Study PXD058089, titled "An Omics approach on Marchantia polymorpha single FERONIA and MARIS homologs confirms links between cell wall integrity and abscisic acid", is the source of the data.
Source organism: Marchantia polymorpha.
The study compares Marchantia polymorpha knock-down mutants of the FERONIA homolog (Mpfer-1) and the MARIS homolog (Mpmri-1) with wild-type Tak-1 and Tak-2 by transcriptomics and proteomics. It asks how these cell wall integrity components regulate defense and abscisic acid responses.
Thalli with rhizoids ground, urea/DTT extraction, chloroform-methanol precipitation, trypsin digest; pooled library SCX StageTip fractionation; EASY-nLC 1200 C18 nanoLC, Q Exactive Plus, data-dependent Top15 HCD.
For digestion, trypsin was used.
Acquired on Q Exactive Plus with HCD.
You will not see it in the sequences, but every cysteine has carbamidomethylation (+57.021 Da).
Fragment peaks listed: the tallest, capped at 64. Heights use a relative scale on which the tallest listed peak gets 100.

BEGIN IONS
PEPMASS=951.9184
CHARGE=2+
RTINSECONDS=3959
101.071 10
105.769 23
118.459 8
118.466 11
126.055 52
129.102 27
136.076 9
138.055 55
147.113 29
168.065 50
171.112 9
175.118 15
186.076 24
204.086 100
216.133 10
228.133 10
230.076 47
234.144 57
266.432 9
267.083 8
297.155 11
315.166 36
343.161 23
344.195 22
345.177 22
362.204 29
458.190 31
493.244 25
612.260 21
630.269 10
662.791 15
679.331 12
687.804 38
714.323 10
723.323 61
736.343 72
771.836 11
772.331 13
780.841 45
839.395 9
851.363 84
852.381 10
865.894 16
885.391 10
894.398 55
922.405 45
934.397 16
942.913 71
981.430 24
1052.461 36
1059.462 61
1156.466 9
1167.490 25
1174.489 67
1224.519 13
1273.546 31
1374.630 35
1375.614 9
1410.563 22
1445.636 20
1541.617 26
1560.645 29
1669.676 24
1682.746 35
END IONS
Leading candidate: DGGIDATVDHAN(deam)GWMQSK
Conf.: near certain
Mods: deamidation on N12; Calculated mass: 1901.8214 Da; Precursor error: +0.4 ppm; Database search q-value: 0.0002; From protein: PCI domain-containing protein (AXG93_4170s1120, A0A176VMY3); Residues: 820-837; Neutral mass: 1901.822 Da; Stretches of unproven order: none
Ion assignments: 851.36 is y7, 736.34 is y6, 942.91 is p-H2O++, 1174.49 is y10, 723.32 is y13++, 1059.46 is y9, 234.14 is y2, 894.40 is y17++, 230.08 is b3, 922.41 is y8, 780.84 is y14++, 687.80 is y12++, 315.17 is a4, 1052.46 is b11, 1374.63 is y12, 1273.55 is y11, 458.19 is b5, 1560.65 is y14, 362.20 is y3, 147.11 is y1, 129.10 is y1-H2O, 1541.62 is b15, 493.24 is y4, 1167.49 is b12, 981.43 is b10, 1669.68 is b16, 343.16 is b4, 344.20 is y3-H2O, 345.18 is y3-NH3, 612.26 is b7-H2O, 1445.64 is y13, 865.89 is y16++, 772.33 is y14-NH3++, 1224.52 is b13, 679.33 is y5, 771.84 is y14-H2O++, 216.13 is y2-H2O, 228.13 is GGI internal, 885.39 is y17-H2O++, 101.07 is Q immonium, 630.27 is b7, 714.32 is y13-H2O++, 171.11 is GI internal, 1156.47 is y10-H2O